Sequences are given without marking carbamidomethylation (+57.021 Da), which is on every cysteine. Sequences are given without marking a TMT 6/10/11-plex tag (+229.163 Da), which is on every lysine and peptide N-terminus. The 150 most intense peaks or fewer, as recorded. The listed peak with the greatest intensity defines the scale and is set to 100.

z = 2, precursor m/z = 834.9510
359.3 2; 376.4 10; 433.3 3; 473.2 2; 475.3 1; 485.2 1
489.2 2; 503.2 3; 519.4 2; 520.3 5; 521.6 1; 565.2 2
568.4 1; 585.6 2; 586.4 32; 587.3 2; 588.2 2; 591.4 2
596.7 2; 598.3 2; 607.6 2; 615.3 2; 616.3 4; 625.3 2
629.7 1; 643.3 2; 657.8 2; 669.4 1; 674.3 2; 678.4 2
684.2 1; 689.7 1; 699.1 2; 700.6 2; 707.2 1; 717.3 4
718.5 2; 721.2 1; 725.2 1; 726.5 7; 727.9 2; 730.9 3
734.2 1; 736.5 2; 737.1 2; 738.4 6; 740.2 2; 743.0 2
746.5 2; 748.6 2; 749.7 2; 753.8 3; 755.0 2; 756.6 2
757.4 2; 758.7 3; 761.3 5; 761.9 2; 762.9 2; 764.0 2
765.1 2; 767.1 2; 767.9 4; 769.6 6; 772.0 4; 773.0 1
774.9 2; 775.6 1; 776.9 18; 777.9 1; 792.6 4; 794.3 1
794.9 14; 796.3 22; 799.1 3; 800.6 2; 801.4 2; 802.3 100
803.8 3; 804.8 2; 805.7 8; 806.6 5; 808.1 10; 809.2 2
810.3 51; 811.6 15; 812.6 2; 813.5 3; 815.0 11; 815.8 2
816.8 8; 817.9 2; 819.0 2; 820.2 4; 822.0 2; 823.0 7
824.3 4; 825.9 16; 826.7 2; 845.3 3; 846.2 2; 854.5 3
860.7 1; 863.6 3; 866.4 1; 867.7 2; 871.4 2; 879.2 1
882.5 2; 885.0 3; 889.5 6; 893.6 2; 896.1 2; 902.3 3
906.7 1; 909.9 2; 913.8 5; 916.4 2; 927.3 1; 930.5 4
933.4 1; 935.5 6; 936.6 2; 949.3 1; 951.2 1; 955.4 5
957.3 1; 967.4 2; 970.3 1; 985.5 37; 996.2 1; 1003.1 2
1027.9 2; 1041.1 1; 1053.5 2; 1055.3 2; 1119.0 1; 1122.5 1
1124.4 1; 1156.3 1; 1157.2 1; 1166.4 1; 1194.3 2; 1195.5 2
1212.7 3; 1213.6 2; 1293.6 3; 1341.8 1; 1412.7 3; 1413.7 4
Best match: EGSITQGT[Phospho]PLK
Conf.: secure
Runners-up: -
Elemental formula: C64[13C]8H124N15[15N]2O25P
Share of listed intensity explained: 22%
Bond coverage: 7 of 10
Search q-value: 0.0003
From protein: Nuclear receptor corepressor 2 (NCOR2, Q9Y618)
Position in protein: 1448-1458
Organism: Homo sapiens
Measured neutral mass: 1667.887 Da
Order taken from the database: E1-S3, P9-L10
Marked peaks: 376.4: y1+ | 503.2: b3+ | 586.4: y3+ | 587.3: y3+ isotope | 616.3: b4+ | 717.3: b5+ | 718.5: b5+ isotope | 726.5: y5-H3PO4+ | 824.3: y5+ | 825.9: parent-H2O++ | 845.3: b6+ | 846.2: b6+ isotope | 854.5: y6-H3PO4+ | 902.3: b7+ | 935.5: y6-NH3+ | 936.6: y6-NH3+ isotope | 985.5: b8-H3PO4+ | 1212.7: y10-H3PO4+ | 1213.6: y10-H3PO4+ isotope

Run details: The specimen is from Homo sapiens. Proteins were digested with trypsin. For these measurements the instrument was Orbitrap Fusion Lumos and fragmentation was done by CID. MS2 resolution: low (0.5 m/z tolerance).